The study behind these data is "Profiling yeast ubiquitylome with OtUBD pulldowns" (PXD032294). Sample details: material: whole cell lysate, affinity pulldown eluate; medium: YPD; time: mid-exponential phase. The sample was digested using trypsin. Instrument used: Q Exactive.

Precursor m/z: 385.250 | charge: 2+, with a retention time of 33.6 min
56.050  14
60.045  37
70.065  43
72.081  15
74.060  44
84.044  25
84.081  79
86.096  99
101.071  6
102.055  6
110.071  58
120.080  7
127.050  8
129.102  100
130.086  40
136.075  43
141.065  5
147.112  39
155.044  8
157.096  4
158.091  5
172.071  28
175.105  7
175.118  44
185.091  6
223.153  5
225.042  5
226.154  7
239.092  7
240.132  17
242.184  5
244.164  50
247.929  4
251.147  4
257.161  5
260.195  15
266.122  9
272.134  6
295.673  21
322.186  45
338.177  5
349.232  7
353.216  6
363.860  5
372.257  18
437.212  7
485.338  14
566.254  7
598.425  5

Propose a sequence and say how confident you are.
* GNILKPK (prob. 99%)

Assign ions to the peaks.
m/z 70.07: immonium P
m/z 84.08: immonium K-NH3
m/z 86.10: immonium L/I
m/z 129.10: y1-H2O
m/z 130.09: y1-NH3
m/z 147.11: y1
m/z 155.04: b2-NH3
m/z 172.07: b2
m/z 226.15: y2-H2O
m/z 244.16: y2
m/z 257.16: a3
m/z 372.26: y3
m/z 485.34: y4
m/z 598.43: y5

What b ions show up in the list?
b2.

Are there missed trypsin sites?
Missed cleavages: none.

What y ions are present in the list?
y1, y2, y3, y4 and y5.

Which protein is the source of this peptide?
ADP-ribose 1''-phosphate phosphatase (POA1, P38218), residues 9 to 15.